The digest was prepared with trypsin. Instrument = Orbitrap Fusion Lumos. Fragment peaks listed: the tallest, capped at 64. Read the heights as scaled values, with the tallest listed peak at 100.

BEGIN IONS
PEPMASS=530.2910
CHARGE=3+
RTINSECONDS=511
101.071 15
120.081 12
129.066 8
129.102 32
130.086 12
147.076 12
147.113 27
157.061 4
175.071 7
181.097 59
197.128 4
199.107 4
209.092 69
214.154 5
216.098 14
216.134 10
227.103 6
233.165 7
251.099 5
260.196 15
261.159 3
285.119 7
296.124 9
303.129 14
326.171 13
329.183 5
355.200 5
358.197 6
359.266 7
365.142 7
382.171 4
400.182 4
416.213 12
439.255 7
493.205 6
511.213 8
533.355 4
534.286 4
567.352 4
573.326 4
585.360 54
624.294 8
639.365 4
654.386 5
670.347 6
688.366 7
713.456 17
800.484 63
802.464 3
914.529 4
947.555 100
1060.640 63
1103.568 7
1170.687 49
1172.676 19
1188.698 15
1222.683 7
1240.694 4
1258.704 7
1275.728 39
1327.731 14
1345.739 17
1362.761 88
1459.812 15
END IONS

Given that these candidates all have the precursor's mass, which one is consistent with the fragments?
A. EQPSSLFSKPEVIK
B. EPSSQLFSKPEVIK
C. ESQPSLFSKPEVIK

Result: B, EPSSQLFSKPEVIK.

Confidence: firm
Peak annotations: 101.071 imm. Q | 120.081 imm. F | 129.102 y1-18 | 130.086 y1-17 | 147.076 int. SS-28 | 147.113 y1 | 157.061 int. SS-18 | 175.071 int. SS | 199.107 a2 | 209.092 b2-18 | 216.098 int. SQ | 216.134 int. SK | 227.103 b2 | 233.165 int. LF-28 | 260.196 y2 | 261.159 int. LF | 285.119 int. SSQ-18 | 296.124 b3-18 | 303.129 int. SSQ | 326.171 int. PEV | 329.183 int. SQL | 355.200 int. KPE | 359.266 y3 | 400.182 int. PSSQ | 416.213 int. SSQL | 439.255 int. PEVI | 511.213 b5-18 | 567.352 y5-18 | 585.360 y5 | 624.294 b6-18 | 713.456 y6 | 800.484 y7 | 947.555 y8 | 1060.640 y9 | 1170.687 y10-18 | 1188.698 y10 | 1258.704 y11-17 | 1275.728 y11 | 1345.739 y12-17 | 1362.761 y12 | 1459.812 y13